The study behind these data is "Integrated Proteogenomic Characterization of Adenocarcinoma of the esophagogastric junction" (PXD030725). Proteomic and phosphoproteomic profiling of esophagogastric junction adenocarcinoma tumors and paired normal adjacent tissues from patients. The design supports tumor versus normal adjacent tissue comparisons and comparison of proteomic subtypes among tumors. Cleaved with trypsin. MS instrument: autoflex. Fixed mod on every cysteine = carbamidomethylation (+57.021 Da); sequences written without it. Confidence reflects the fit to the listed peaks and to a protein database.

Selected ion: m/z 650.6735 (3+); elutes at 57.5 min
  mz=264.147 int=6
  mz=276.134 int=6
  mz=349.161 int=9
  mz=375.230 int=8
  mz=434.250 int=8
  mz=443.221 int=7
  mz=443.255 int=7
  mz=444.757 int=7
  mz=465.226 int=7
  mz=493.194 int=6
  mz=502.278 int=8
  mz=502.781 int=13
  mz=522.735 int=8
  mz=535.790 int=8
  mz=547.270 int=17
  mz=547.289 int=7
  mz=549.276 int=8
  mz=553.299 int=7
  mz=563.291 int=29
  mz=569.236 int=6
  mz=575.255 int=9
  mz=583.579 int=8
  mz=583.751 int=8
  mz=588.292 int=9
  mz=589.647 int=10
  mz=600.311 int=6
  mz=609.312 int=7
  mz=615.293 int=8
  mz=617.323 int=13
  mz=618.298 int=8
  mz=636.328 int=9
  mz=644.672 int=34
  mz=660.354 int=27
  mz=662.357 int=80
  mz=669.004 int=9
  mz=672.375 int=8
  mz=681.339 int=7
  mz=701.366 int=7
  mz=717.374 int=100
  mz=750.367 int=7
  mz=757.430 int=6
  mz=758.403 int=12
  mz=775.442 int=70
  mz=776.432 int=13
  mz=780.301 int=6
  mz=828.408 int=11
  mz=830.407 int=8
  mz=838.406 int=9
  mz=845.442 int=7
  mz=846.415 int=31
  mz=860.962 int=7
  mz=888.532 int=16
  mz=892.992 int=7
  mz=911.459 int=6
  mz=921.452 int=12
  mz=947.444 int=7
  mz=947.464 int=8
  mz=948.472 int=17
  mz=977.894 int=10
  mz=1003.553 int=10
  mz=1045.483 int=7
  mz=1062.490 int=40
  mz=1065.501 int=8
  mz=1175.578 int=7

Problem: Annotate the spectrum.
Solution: 547.270 = y5, 660.354 = y6, 717.374 = y7, 846.415 = y8, 947.464 = y9, 1062.490 = y10, 1175.578 = y11, 588.292 = y11^2, 349.161 = b3, 563.291 = b5, 662.357 = b6, 775.442 = b7, 888.532 = b8, 1003.553 = b9, 502.278 = b9^2, 617.323 = b11^2, 828.408 = y8-H2O, 465.226 = y9-H2O^2, 860.962 = y16-H2O^2, 757.430 = b7-H2O, 644.672 = prec-H2O^3

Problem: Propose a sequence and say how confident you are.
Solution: PNHTLVLLDTEGLGDVEK (confident)

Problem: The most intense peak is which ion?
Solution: The peak at m/z 717.374 is y7: the last 7 residues (GLGDVEK), charge 1+.

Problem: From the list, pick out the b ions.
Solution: b3, b5, b6, b7, b8, b9 and b11.

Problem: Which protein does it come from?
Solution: Guanylate-binding protein 4 (GBP4, Q96PP9), residues 104 to 121 (shared; other genes: 2).

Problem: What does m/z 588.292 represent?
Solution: m/z 588.292: y11^2, the last 11 residues (LDTEGLGDVEK), charge 2+.